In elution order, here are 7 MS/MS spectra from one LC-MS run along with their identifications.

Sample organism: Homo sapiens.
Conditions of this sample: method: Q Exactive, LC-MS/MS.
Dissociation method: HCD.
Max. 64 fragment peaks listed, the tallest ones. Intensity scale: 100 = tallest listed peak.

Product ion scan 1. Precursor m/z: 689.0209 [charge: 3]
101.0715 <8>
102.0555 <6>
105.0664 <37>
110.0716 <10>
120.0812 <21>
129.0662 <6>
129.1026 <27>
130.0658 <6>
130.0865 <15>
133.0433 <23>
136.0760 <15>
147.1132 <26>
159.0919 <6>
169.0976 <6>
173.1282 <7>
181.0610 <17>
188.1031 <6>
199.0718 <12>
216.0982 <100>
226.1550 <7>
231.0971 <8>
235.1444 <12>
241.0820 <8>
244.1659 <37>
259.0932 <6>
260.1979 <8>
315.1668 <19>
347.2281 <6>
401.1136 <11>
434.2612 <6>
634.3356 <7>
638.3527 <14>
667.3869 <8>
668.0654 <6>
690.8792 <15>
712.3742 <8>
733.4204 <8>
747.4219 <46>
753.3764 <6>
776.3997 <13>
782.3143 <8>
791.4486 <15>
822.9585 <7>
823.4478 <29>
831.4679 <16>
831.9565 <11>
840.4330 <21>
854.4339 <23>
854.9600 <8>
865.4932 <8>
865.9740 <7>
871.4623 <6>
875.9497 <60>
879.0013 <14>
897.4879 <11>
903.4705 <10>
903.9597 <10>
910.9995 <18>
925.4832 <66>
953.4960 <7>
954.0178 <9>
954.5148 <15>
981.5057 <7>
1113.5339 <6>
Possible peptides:
* SQVAQQARGWVTDGFSSLK - confident, 99%
Fragment annotation: 216.0982 -> b2+, 925.4832 -> y17++, 875.9497 -> y16++, 129.1026 -> y1-H2O+, 147.1132 -> y1+, 854.4339 -> y8+, 120.0812 -> immonium F, 840.4330 -> y15++, 315.1668 -> b3+, 130.0865 -> y1-NH3+, 638.3527 -> y6+, 776.3997 -> y14++, 199.0718 -> b2-NH3+, 101.0715 -> immonium Q, 260.1979 -> y2+, 712.3742 -> y13++, 953.4960 -> y9+, 347.2281 -> y3+, 753.3764 -> y7+, 434.2612 -> y4+, 188.1031 -> a2+, 159.0919 -> immonium W

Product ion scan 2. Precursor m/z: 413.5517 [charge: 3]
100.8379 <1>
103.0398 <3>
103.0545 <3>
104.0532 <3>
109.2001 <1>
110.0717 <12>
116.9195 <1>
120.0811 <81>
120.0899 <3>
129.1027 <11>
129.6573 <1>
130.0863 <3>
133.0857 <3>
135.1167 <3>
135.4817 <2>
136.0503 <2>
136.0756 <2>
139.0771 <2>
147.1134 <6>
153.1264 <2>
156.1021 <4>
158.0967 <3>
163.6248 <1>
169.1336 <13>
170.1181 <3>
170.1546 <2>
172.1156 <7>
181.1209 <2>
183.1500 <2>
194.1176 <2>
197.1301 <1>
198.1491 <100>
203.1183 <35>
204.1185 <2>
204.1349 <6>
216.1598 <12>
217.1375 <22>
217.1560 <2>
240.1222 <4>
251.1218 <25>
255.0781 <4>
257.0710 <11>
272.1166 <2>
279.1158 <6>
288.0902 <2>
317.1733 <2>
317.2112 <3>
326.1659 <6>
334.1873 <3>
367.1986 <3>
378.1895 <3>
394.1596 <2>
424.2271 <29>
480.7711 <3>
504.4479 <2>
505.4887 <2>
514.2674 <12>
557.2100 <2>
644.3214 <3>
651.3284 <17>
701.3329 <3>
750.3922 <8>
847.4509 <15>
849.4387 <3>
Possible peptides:
* FMLPVHFYGK - confident, 99%
Fragment annotation: 120.0811 -> immonium F, 424.2271 -> y7++, 251.1218 -> a2+, 651.3284 -> y5+, 847.4509 -> y7+, 169.1336 -> internal PV-CO, 514.2674 -> y4+, 110.0717 -> immonium H, 129.1027 -> y1-H2O+, 750.3922 -> y6+, 147.1134 -> y1+, 204.1349 -> y2+, 326.1659 -> y5++, 279.1158 -> b2+, 480.7711 -> y8++, 334.1873 -> internal PVH, 130.0863 -> y1-NH3+, 104.0532 -> immonium M, 367.1986 -> y3+, 644.3214 -> internal PVHFY, 136.0756 -> immonium Y, 197.1301 -> internal PV

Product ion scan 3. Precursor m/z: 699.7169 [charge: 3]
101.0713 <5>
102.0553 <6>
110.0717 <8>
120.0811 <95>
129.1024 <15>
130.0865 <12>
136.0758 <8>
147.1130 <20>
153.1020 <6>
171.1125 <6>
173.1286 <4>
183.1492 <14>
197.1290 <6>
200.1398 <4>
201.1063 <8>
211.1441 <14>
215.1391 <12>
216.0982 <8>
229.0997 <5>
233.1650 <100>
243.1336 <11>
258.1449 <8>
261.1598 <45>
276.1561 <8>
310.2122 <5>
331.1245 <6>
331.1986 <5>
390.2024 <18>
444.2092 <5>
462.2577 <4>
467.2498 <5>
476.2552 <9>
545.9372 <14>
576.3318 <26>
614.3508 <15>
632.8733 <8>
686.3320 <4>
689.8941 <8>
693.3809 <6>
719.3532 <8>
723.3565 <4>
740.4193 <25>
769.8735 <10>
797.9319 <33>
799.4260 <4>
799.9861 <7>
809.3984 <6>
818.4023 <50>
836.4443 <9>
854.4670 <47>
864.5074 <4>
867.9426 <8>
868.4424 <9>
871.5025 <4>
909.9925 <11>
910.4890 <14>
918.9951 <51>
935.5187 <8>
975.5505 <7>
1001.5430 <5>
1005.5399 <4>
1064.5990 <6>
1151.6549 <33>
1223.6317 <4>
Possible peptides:
* FLELDTNLPANRVPAGLEK - confident, 99%
Fragment annotation: 233.1650 -> a2+, 120.0811 -> immonium F, 918.9951 -> y17++, 854.4670 -> y16++, 261.1598 -> b2+, 1151.6549 -> y11+, 797.9319 -> y15++, 576.3318 -> y11++, 740.4193 -> y14++, 147.1130 -> y1+, 390.2024 -> b3+, 614.3508 -> y6+, 129.1024 -> y1-H2O+, 211.1441 -> internal LP, 183.1492 -> internal LP-CO, 910.4890 -> y17-NH3++, 130.0865 -> y1-NH3+, 215.1391 -> internal LE-CO, 243.1336 -> internal LE, 909.9925 -> y17-H2O++, 258.1449 -> y2-H2O+, 276.1561 -> y2+, 216.0982 -> internal TN, 632.8733 -> y12++, 689.8941 -> y13++, 331.1245 -> internal DTN, 102.0553 -> immonium E, 171.1125 -> internal GL, 197.1290 -> internal VP, 444.2092 -> internal LDTN

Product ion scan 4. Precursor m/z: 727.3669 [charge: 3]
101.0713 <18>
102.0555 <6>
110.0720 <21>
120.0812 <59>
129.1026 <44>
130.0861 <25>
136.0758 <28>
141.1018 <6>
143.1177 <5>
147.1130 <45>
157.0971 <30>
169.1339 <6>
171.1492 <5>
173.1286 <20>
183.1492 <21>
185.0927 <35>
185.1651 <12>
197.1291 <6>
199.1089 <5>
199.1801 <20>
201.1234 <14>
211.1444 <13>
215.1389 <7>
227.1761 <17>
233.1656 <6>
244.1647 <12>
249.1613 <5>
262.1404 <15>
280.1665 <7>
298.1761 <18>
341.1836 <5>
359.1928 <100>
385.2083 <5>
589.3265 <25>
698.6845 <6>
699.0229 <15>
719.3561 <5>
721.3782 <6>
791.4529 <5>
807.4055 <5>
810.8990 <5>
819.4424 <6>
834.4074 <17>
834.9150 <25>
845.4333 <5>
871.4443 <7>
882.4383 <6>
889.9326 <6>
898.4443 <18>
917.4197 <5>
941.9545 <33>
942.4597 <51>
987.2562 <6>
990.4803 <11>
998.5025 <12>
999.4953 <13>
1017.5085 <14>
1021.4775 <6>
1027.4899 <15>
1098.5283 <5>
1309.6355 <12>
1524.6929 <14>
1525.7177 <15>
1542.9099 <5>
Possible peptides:
* SPISQGGGGFDYRLAMAIPDK - fairly confident, 90%
Fragment annotation: 359.1928 -> y3+, 120.0812 -> immonium F, 942.4597 -> y18++ isotope, 147.1130 -> y1+, 129.1026 -> y1-H2O+, 185.0927 -> b2+, 941.9545 -> y18++, 157.0971 -> a2+, 136.0758 -> immonium Y, 834.9150 -> y16++ isotope, 130.0861 -> y1-NH3+, 589.3265 -> y10++, 183.1492 -> internal PI-CO, 173.1286 -> internal IS-CO, 898.4443 -> y17++, 298.1761 -> b3+, 101.0713 -> immonium Q, 834.4074 -> y16++, 262.1404 -> y2+, 201.1234 -> internal IS, 211.1444 -> internal PI, 998.5025 -> y19++, 280.1665 -> b3-H2O+, 889.9326 -> y17-NH3++, 385.2083 -> b4+, 341.1836 -> y3-H2O+

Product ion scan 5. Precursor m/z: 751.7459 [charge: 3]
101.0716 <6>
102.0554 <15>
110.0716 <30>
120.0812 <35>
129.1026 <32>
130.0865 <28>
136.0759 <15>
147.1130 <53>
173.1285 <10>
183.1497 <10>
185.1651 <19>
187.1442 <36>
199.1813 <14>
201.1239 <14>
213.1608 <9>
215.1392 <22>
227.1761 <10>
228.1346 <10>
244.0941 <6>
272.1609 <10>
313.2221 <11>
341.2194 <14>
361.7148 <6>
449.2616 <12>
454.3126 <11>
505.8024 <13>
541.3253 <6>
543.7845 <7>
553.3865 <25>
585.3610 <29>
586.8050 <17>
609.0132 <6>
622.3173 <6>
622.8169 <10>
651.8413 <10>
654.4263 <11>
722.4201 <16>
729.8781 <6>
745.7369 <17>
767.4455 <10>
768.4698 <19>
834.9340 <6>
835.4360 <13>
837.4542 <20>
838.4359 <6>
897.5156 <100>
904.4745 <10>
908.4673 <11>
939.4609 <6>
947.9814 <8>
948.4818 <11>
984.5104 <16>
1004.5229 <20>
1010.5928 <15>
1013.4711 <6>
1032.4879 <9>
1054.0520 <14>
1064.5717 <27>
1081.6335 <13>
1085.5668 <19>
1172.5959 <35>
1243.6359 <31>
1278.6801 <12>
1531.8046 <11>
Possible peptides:
* RLALVTGGEIASTFDHPELVK - confident, 99%
Fragment annotation: 897.5156 -> b9+, 147.1130 -> y1+, 1172.5959 -> y10+, 120.0812 -> immonium F, 129.1026 -> y1-H2O+, 1243.6359 -> y11+, 110.0716 -> immonium H, 585.3610 -> y5+, 130.0865 -> y1-NH3+, 553.3865 -> b5+, 1004.5229 -> b19++, 837.4542 -> y7+, 768.4698 -> b8+, 185.1651 -> internal LV-CO, 1085.5668 -> y9+, 745.7369 -> prec-H2O+++, 586.8050 -> y10++, 984.5104 -> y8+, 722.4201 -> y6+, 102.0554 -> immonium E, 1010.5928 -> b10+, 201.1239 -> internal VT, 1054.0520 -> b20++, 1081.6335 -> b11+, 505.8024 -> b10++, 449.2616 -> b9++, 654.4263 -> b6+, 454.3126 -> b4+, 1531.8046 -> b15+, 948.4818 -> y18-NH3++, 173.1285 -> internal VT-CO, 272.1609 -> internal IAS, 213.1608 -> internal LV, 947.9814 -> b18++, 244.0941 -> internal GGE, 361.7148 -> y6++, 622.3173 -> y11++, 541.3253 -> b11++, 939.4609 -> b18-NH3++, 834.9340 -> b16++

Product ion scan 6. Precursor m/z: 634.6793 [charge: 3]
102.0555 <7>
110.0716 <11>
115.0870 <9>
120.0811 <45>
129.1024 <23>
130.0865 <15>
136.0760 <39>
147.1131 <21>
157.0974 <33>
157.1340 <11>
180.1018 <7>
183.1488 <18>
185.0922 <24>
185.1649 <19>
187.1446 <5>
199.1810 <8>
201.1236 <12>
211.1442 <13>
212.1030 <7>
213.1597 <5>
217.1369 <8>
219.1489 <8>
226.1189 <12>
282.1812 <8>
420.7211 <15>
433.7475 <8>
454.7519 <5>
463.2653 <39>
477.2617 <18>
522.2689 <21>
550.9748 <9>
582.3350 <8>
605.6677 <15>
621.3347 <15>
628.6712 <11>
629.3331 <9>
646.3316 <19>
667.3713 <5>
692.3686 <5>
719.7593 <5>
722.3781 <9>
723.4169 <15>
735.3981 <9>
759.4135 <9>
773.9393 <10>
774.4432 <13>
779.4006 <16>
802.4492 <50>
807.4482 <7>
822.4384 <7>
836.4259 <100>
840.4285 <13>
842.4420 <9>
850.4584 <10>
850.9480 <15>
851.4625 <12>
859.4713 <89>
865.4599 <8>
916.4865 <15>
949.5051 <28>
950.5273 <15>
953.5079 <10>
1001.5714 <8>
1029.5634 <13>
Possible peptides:
* SPNGTIRNILGGTVFREA - confident, 99%
Fragment annotation: 836.4259 -> y8+, 859.4713 -> y16++, 802.4492 -> y15++, 120.0811 -> immonium F, 157.0974 -> a2+, 949.5051 -> y9+, 185.0922 -> b2+, 522.2689 -> y4+, 477.2617 -> b9++, 779.4006 -> y7+, 621.3347 -> y5+, 420.7211 -> b8++, 605.6677 -> y17+++, 723.4169 -> y13++, 850.9480 -> y16-NH3++, 774.4432 -> y14++ isotope, 840.4285 -> b8+, 201.1236 -> internal TV, 628.6712 -> prec-H2O+++, 953.5079 -> b9+, 850.4584 -> y16-H2O++, 773.9393 -> y14++, 722.3781 -> y6+, 212.1030 -> internal PN, 102.0555 -> immonium E

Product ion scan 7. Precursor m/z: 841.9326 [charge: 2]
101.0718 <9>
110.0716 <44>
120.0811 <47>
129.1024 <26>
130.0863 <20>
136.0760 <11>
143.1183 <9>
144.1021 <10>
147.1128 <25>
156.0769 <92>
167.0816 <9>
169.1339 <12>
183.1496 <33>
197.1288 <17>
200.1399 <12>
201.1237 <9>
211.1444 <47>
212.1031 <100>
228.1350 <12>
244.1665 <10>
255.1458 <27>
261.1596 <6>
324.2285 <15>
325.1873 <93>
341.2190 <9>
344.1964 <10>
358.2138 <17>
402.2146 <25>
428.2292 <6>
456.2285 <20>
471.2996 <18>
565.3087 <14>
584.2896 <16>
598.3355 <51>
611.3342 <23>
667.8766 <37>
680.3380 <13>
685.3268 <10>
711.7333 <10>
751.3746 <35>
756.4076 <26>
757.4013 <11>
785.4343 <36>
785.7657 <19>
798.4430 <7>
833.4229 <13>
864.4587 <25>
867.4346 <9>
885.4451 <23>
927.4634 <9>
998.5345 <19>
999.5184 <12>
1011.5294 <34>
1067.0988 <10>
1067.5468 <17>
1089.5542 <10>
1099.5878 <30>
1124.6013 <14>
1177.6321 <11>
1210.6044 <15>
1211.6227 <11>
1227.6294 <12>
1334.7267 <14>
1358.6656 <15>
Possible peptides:
* PNLMQTLEGTPVFVH - confident, 99%
Fragment annotation: 212.1031 -> b2+, 325.1873 -> b3+, 156.0769 -> y1+, 598.3355 -> y5+, 120.0811 -> immonium F, 110.0716 -> immonium H, 1099.5878 -> y10+, 255.1458 -> y2+, 756.4076 -> y7+, 402.2146 -> y3+, 885.4451 -> y8+, 456.2285 -> b4+, 998.5345 -> y9+, 197.1288 -> internal PV, 584.2896 -> b5+, 1358.6656 -> y12+, 1210.6044 -> y11-NH3+, 833.4229 -> prec-NH3++, 1227.6294 -> y11+, 169.1339 -> internal PV-CO, 228.1350 -> internal NL, 200.1399 -> internal NL-CO, 344.1964 -> internal PVF, 685.3268 -> b6+, 927.4634 -> b8+, 867.4346 -> y8-H2O+, 101.0718 -> immonium Q